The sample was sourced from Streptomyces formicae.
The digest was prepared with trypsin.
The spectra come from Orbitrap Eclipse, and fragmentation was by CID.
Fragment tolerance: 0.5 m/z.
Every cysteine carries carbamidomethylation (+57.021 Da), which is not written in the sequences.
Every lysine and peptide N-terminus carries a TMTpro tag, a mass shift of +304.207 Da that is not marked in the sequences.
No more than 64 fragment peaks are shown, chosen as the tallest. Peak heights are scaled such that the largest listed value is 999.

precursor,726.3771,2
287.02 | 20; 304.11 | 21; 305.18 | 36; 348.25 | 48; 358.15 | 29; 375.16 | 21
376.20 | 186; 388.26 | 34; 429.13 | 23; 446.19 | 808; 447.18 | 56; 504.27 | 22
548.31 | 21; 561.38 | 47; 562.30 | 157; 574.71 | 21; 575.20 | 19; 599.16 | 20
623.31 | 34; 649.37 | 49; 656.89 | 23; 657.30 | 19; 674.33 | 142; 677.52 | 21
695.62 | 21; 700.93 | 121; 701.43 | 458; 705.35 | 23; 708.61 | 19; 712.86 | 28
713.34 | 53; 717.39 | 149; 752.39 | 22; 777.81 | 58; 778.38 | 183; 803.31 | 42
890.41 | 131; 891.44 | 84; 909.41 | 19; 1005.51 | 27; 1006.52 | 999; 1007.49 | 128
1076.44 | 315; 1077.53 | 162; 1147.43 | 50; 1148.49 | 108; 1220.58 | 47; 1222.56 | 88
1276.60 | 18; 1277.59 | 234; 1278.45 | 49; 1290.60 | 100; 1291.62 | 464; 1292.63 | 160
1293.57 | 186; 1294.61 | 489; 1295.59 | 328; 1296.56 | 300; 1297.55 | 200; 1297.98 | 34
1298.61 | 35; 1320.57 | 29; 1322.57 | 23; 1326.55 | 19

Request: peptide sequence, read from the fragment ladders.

The precursor has m/z 726.3771 and charge 2+, which gives a neutral mass of 1450.740 Da.

Starting from water plus a proton (19.018), the y series reads from the C-terminus:
y2 304.11: +285.09 = a gap (could be E + R, or V + W, in either order)
y3 375.16: +71.05 = A
y4 446.19: +71.03 = A
y5 561.38: +115.19 = D
y6 674.33: +112.95 = L/I
y7 803.31: +128.98 = E
y8 890.41: +87.10 = S
y9 1076.44: +186.03 = W
Step from the last y ion to MH+: 375.31 = A with the terminal +304.21

b ladder as read from the N-terminus, with a proton (1.007) as the base:
b1 376.20: +375.19 = A with the terminal +304.21
b2 562.30: +186.10 = W
b3 649.37: +87.07 = S
b4 778.38: +129.01 = E
b6 1006.52: +228.14 = a gap (could be D + L/I, or E + V, or M + P, or N + N, in either order)
b7 1077.53: +71.01 = A
b8 1148.49: +70.96 = A
b9 1277.59: +129.10 = E
The last b ion falls 156.15 short of MH+ minus water, which corresponds to R

The spectrum matches AWSELDAAER, whose calculated mass is 1450.738 Da. These steps cannot tell L from I.

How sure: confident
Explained peaks:
mz,ion
304.11,y(2)
375.16,y(3)
446.19,y(4)
561.38,y(5)
674.33,y(6)
803.31,y(7)
890.41,y(8)
1076.44,y(9)
376.20,b(1)
562.30,b(2)
649.37,b(3)
778.38,b(4)
1006.52,b(6)
1077.53,b(7)
1148.49,b(8)
1277.59,b(9)
358.15,y(3)-17
429.13,y(4)-17
657.30,y(6)-17
348.25,a(1)
717.39,prec-18^2+
447.18,y(4) M+1
1007.49,b(6) M+1
1278.45,b(9) M+1